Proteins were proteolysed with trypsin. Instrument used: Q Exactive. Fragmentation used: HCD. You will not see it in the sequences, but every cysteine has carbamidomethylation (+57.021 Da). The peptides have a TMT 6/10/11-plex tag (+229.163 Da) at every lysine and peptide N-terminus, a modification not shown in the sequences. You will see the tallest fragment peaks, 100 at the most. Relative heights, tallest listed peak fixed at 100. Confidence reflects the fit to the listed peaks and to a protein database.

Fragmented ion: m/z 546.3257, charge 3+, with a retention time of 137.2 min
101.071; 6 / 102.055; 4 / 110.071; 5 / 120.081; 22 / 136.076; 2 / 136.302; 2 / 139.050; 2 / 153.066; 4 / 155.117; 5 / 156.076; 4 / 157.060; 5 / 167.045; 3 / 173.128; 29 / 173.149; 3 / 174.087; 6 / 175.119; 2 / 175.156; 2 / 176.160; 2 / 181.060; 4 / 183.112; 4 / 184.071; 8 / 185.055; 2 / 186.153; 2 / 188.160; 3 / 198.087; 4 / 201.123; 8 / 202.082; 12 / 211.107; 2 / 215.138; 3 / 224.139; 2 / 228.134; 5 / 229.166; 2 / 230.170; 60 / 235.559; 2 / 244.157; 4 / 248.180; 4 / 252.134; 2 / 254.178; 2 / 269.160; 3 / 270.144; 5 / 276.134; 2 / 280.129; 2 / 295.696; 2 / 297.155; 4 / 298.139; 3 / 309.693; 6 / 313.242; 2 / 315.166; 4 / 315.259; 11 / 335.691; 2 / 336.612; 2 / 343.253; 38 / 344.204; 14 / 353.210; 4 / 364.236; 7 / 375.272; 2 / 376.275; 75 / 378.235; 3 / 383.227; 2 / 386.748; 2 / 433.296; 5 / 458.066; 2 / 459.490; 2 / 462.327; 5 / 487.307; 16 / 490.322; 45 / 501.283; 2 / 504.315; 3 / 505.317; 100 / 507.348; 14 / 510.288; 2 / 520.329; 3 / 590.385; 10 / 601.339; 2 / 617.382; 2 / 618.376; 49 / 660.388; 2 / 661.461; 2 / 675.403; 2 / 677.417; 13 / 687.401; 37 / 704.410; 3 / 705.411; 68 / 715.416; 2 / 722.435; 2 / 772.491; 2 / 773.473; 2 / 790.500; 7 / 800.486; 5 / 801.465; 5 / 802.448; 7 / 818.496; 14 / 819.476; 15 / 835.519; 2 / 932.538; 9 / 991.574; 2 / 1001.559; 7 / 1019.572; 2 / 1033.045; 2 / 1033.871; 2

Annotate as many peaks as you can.
y1 376.275, y2 505.317, y5 819.476, b1 343.253, b2 490.322, b3 618.376, b4 705.411, b5 818.496, b6 932.538, b7 1019.572, y2-H2O 487.307, y2-H2O 2+ 244.157, y5-NH3 802.448, b4-H2O 687.401, b5-H2O 800.486, b5-NH3 801.465, b7-H2O 1001.559, a1 315.259, a2 462.327, a3 590.385, a4 677.417, a5 790.500, a7 991.574, SL-CO internal 173.128, NS-CO internal 174.087, SL-H2O internal 183.112, NS-H2O internal 184.071, SL internal 201.123, NS internal 202.082, LN internal 228.134, FQ internal 276.134, SLN-H2O internal 297.155, SLN internal 315.166, immonium Q 101.071, immonium E 102.055, immonium F 120.081, cleaved tag 230.170

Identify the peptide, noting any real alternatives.
LFQSLNSLEK
Assignment confidence: near certain, 99%

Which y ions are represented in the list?
y1, y2 and y5.